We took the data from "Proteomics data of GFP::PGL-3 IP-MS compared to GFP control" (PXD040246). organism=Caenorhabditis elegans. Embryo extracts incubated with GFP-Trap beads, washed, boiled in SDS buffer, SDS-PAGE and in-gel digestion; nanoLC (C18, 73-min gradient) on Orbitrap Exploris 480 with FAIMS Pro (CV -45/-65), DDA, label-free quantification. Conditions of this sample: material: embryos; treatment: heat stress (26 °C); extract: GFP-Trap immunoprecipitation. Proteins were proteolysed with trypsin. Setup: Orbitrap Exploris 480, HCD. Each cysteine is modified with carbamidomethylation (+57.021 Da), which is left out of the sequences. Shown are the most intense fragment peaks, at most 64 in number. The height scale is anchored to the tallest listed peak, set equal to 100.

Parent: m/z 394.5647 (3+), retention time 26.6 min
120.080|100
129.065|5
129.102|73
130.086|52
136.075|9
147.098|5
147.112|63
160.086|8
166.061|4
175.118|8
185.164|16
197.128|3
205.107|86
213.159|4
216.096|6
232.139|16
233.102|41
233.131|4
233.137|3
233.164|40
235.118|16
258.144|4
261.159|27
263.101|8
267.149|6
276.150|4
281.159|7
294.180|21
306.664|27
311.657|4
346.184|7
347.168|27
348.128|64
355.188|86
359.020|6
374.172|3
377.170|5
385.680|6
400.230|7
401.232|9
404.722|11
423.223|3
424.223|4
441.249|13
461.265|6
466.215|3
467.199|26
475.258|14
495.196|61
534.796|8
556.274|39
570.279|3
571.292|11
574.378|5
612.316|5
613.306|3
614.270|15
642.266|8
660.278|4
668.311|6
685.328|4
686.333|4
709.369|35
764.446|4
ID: LFLVPHKDGR - 0.99
Mods: none; Chemical formula: C55H88N16O13; Mass error: +0.5 ppm; Backbone bonds with an ion: 9 of 9; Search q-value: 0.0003; Measured neutral mass: 1180.672 Da
Assignments:
  175.12 y1+ +R
  232.14 y2+ +G
  347.17 y3+ +D
  475.26 y4+ +K
  612.32 y5+ +H
  306.66 y5++
  709.37 y6+ +P
  355.19 y6++
  404.72 y7++ +V
  461.27 y8++ +L
  534.80 y9++ +F
  261.16 b2+ +LF
  346.18 y6-H2O++
  233.16 a2+
  120.08 Imm-F